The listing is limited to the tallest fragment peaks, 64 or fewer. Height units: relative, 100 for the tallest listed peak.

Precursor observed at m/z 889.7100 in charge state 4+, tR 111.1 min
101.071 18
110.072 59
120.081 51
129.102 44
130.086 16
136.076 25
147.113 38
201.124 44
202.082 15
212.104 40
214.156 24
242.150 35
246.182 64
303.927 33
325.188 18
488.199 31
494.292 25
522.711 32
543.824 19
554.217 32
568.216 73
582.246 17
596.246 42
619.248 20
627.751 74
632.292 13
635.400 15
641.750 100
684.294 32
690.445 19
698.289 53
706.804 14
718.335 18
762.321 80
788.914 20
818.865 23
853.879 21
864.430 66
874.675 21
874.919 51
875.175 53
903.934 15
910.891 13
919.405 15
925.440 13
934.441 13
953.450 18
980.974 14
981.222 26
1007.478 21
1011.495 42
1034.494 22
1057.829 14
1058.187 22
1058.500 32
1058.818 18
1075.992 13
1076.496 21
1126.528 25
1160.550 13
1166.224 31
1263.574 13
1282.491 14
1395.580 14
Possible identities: {"RLHLGIPEAVFVEDVDSFMKQPGNETADTVLK": "60%"}
Precursor neutral mass: 3554.811 Da
Peak annotations:
110.072  Imm-H
120.081  Imm-F
874.919  y16-NH3²⁺
129.102  y1-H2O
147.113  y1
494.292  b9²⁺
690.445  b6
543.824  b10²⁺
101.071  Imm-Q
130.086  y1-NH3

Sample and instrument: The sample originates from Mus musculus. enzyme=trypsin. The instrument in this experiment was Q Exactive HF-X; ions were fragmented by HCD.